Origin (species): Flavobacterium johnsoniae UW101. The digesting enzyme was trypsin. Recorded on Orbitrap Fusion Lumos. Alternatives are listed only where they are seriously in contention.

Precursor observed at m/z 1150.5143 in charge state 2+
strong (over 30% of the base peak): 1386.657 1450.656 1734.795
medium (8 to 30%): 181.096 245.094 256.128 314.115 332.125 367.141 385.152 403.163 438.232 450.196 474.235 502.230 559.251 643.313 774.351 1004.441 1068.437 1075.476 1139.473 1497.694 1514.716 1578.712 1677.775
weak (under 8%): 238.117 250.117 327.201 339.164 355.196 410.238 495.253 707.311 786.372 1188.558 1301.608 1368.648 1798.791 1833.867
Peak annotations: 707.311 [y(6)]; 1068.437 [y(9) +TEM]; 1139.473 [y(10) +A]; 1450.656 [y(13) +PTL]; 1578.712 [y(14) +Q]; 1798.791 [y(16) +GY]; 245.094 [b(2) +M(+15.99)P]; 332.125 [b(3) +S]; 403.163 [b(4) +A]; 502.230 [b(5) +V]; 559.251 [b(6) +G]; 643.313 [y(6)-64]; 774.351 [y(7)-64]; 1004.441 [y(9)-64]; 1075.476 [y(10)-64]; 1188.558 [y(11)-64]; 1386.657 [y(13)-64]; 1514.716 [y(14)-64]; 1677.775 [y(15)-64]; 1734.795 [y(16)-64]; 1833.867 [y(17)-64]; 181.096 [b(2)-64]; 314.115 [b(3)-18]; 339.164 [b(4)-64]; 385.152 [b(4)-18]; 438.232 [b(5)-64]; 495.253 [b(6)-64]; 786.372 [b(8)-64]; 474.235 [a(5)]; 238.117 [PSA-18 internal]; 256.128 [PSA internal]; 355.196 [PSAV internal]
Interpretation: M(+15.99)PSAVGYQPTLATEMGAM(+15.99)QER (0.95)
Modified residues: oxidation on M1 and oxidation on M18 | Chemical formula: C95H154N26O34S3 | Calculated mass: 2299.0283 Da | Precursor error: -6.2 ppm | Share of listed intensity explained: 88% | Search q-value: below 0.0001 | Source protein: ATP synthase subunit beta (atpD, A5FLS1) | Position in protein: 301-321 | Taxon: Flavobacterium johnsoniae